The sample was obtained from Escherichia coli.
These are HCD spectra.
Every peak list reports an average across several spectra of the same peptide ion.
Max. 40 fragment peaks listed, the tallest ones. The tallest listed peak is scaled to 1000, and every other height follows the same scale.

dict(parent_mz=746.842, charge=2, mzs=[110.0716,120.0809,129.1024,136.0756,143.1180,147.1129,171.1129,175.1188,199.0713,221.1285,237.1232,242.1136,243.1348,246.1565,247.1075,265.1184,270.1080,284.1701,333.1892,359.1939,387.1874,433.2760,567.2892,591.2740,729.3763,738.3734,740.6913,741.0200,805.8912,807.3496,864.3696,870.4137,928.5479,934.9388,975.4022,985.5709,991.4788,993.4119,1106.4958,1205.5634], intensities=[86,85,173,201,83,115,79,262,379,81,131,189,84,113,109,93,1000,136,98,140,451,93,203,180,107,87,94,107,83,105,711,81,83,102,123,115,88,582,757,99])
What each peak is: y1 = 175.12, y2 = 246.16, y3 = 333.19, y5 = 591.27, y7 = 807.35, y8 = 864.37, y9 = 993.41, y10 = 1106.50, y11 = 1205.56, b4 = 387.19, y9-H2O = 975.40, b2-H2O = 199.07, b3-H2O = 270.11, a4 = 359.19, AV-CO internal = 143.12, AV internal = 171.11, LE internal = 243.13
Possible identities:
- DTAVLEGTDEESAR	near certain, 99%
PTMs: none
Calculated monoisotopic mass: 1491.6689 Da
Explained intensity: 67%
Bond coverage: 9 of 13
Protein's organism: Escherichia coli